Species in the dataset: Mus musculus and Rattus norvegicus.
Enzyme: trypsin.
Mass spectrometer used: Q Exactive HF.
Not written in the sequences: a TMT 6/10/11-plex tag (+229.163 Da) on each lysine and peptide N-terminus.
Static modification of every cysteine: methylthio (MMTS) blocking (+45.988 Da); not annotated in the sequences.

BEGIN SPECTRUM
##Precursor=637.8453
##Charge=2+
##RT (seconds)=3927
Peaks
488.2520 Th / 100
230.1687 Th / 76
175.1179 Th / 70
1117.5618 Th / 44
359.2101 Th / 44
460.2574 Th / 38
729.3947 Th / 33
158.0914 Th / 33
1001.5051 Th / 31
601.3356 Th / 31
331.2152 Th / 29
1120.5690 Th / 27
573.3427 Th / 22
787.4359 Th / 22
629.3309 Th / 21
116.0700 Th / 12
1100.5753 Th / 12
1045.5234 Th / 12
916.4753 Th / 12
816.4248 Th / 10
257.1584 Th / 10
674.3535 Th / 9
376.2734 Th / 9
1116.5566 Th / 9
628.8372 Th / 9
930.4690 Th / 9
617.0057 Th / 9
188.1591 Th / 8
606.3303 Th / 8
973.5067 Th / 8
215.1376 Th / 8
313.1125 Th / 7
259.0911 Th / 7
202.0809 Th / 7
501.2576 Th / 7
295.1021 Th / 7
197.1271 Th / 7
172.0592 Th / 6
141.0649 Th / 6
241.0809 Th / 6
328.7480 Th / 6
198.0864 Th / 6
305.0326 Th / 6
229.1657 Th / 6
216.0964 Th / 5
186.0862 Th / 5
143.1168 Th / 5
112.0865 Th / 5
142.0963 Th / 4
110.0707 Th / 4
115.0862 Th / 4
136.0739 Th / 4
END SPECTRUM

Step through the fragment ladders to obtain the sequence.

The precursor has m/z 637.8453 and charge 2+, which gives a neutral mass of 1273.676 Da.

Beginning at water plus a proton (19.018), read the y ions from the C-terminus:
y1 175.1179: +156.1001 = R
y(n) 674.3535: +499.2356 = residues not identified by this step
y(n) 787.4359: +113.0824 = L/I
y(n) 916.4753: +129.0394 = E
Remainder from the last y ion to MH+: 358.21 = E with the terminal +229.16

Beginning at a proton (1.007), read the b ions from the N-terminus:
b1 359.2101: +358.2028 = E with the terminal +229.16
b2 488.2520: +129.0419 = E
b3 601.3356: +113.0836 = L/I
b4 729.3947: +128.0591 = Q
b5 816.4248: +87.0301 = S
b6 930.4690: +114.0442 = N
b7 1001.5051: +71.0361 = A
b8 1100.5753: +99.0702 = V
Remainder from the last b ion to MH+ minus water: 156.10 = R

The peptide matched here is EEIQSNAVR; its mass is calculated as 1273.683 Da. Note that the steps do not separate L from I.

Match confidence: near certain
Ion assignments:
ion	m/z
immonium R-NH3	112.0865
y1-NH3	158.0914
y1	175.1179
int NA	186.0862
int QS-H2O	198.0864
int SN	202.0809
int QS	216.0964
cleaved tag	230.1687
y2-NH3	257.1584
a1	331.2152
b1	359.2101
a2	460.2574
b2	488.2520
a3	573.3427
b3	601.3356
prec-H2O^2	628.8372
prec-NH3^2	629.3309
y6	674.3535
b4	729.3947
y7	787.4359
b5	816.4248
y8	916.4753
b6	930.4690
a7	973.5067
b7	1001.5051
b8	1100.5753